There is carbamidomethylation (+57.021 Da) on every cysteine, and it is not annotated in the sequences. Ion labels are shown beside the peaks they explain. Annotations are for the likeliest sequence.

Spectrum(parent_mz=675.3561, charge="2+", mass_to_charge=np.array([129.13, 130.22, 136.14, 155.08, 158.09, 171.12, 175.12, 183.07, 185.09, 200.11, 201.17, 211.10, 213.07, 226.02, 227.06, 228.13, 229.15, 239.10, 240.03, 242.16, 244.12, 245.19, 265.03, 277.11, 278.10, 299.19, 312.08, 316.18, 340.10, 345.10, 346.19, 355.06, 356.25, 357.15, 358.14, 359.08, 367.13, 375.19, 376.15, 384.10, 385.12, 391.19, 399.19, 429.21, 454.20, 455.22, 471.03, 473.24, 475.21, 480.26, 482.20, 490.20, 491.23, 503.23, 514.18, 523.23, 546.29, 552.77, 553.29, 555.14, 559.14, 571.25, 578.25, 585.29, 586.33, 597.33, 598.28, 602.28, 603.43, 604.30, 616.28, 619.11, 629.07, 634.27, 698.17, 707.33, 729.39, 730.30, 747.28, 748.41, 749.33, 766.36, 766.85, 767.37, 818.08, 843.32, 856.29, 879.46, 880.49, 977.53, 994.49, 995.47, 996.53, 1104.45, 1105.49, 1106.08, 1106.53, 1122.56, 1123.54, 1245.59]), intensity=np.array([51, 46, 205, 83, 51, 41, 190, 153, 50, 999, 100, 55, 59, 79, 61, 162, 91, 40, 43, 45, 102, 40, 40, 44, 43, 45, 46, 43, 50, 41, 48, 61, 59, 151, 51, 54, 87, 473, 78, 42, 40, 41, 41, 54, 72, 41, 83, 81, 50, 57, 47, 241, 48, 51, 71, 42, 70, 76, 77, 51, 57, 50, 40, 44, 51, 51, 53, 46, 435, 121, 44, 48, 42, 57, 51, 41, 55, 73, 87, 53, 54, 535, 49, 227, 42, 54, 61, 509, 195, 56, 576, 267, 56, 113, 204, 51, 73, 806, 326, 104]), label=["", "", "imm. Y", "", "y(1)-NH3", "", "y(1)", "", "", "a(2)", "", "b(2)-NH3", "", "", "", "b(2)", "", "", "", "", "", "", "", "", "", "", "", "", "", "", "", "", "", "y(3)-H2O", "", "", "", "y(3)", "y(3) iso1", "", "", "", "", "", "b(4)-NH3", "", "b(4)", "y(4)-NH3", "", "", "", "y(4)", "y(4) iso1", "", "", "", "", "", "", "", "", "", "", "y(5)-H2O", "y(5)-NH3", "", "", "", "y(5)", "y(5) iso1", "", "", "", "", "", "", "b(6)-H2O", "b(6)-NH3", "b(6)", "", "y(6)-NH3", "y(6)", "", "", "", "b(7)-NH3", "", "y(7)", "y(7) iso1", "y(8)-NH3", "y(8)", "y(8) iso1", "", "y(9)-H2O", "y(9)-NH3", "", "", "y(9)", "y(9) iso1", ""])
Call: NIQDLYLDSLR (99%)
Calculated mass: 1348.6987 Da
Mass error: -0.8 ppm
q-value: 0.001
Species: Trichodesmium erythraeum
Precursor neutral mass: 1348.698 Da
Cleavage: one end was not made by the enzyme

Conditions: Sample: Trichodesmium erythraeum IMS101. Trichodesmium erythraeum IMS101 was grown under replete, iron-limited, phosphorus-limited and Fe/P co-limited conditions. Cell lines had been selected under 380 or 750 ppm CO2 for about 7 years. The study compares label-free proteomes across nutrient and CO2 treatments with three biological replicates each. Sample details: strain: IMS101. Protease: trypsin. Source instrument: Orbitrap Fusion. The fragment scans are low resolution (about ±0.5 m/z).